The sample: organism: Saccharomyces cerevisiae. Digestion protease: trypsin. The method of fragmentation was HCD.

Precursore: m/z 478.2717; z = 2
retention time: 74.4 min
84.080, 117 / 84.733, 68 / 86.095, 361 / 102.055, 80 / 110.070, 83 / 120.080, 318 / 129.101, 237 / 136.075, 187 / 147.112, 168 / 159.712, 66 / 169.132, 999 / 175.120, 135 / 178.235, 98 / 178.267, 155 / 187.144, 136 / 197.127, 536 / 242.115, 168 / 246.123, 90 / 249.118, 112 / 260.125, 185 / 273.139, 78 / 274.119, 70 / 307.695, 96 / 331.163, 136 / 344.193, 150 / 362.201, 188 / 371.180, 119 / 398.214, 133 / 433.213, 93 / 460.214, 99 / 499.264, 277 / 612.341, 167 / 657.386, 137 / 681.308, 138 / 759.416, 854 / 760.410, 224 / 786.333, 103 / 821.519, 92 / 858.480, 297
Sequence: PVFIHSQK
ID confidence: 0.99
Theoretical neutral mass: 954.5287 Da | Matched intensity: 63% | Backbone bonds with an ion: 6 of 7 | Precursor neutral mass: 954.529 Da | Peptide ends: one end was not made by the enzyme
Peak labels: 147.112 y1, 362.201 y3, 499.264 y4, 612.341 y5, 759.416 y6, 858.480 y7, 197.127 b2, 344.193 b3, 129.101 y1-H2O, 169.132 a2, 398.214 internal FIH, 84.080 Imm-K-NH3, 86.095 Imm-L/I, 110.070 Imm-H, 120.080 Imm-F